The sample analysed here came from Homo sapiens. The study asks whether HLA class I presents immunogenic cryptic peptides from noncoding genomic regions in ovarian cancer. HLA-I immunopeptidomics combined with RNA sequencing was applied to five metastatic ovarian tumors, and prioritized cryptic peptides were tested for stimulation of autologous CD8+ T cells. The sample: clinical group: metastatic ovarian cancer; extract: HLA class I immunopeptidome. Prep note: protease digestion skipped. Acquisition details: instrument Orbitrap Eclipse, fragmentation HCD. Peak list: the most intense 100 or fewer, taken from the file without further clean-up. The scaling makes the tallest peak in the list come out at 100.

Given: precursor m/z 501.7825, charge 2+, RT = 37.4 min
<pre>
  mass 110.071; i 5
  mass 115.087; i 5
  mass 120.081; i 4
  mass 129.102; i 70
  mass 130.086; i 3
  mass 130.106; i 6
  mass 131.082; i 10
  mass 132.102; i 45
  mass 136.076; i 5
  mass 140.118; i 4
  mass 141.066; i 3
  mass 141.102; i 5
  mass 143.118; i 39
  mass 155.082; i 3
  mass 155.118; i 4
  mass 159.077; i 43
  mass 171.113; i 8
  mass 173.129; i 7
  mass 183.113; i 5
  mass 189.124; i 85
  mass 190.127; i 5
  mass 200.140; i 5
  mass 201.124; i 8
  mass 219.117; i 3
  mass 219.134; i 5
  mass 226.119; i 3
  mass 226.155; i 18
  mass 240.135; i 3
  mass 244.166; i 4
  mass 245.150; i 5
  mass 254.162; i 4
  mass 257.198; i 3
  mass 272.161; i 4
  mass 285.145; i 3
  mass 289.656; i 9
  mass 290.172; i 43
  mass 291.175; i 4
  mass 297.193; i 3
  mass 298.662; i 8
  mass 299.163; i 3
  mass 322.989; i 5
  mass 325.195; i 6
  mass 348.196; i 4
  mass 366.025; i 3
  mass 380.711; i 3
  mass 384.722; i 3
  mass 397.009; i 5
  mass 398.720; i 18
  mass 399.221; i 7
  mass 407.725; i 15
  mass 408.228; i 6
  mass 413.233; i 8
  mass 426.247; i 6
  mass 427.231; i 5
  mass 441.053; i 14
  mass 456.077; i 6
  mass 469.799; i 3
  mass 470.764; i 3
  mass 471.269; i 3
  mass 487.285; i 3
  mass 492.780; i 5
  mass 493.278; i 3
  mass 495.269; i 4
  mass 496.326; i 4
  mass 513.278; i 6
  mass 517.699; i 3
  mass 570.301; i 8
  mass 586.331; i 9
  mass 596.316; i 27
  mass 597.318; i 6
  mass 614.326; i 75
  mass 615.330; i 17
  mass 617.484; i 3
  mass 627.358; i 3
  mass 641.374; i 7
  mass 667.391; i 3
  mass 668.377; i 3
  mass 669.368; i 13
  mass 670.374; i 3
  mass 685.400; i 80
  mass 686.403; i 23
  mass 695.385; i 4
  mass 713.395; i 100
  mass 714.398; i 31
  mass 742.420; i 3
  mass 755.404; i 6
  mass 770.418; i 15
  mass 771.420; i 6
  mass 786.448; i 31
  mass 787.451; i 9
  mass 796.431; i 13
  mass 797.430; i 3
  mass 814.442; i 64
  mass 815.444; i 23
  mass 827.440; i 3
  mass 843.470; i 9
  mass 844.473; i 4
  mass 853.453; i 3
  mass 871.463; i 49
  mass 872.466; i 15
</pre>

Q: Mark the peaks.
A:
b7: 713.40
y2: 189.12
a7: 685.40
b6: 614.33
b8: 814.44
b9: 871.46
y1: 132.10
y3: 290.17
TG internal: 159.08
b7 13C: 714.40
a8: 786.45
b6-H2O: 596.32
a7 13C: 686.40
b8 13C: 815.44
b8-H2O²⁺: 398.72
b6 13C: 615.33
b9 13C: 872.47
b8²⁺: 407.73
b8-H2O: 796.43
TG-CO internal: 131.08
a6: 586.33
a8 13C: 787.45
a9: 843.47
TV internal: 201.12
b6-H2O²⁺: 298.66
y2-H2O: 171.11
TV-CO internal: 173.13
b8-H2O²⁺ 13C: 399.22
b5: 513.28
b6-H2O 13C: 597.32
b3: 325.20
b8²⁺ 13C: 408.23
b4: 426.25
b9-H2O²⁺: 427.23
precursor-H2O²⁺: 492.78
TV-H2O internal: 183.11
y2 13C: 190.13
y3 13C: 291.18
b7-H2O²⁺: 348.20
a9 13C: 844.47
b5-H2O: 495.27
y3-H2O: 272.16
b7-H2O: 695.39
b2: 254.16
TG-H2O internal: 141.07
precursor-H2O²⁺ 13C: 493.28
b9-H2O: 853.45
b8-H2O 13C: 797.43
b6-H2O²⁺ 13C: 299.16

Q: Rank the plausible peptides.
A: RPATSTVTGL (0.99)

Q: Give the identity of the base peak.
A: You are looking at b7 at m/z 713.395, which corresponds to the first 7 residues (RPATSTV), charge 1+.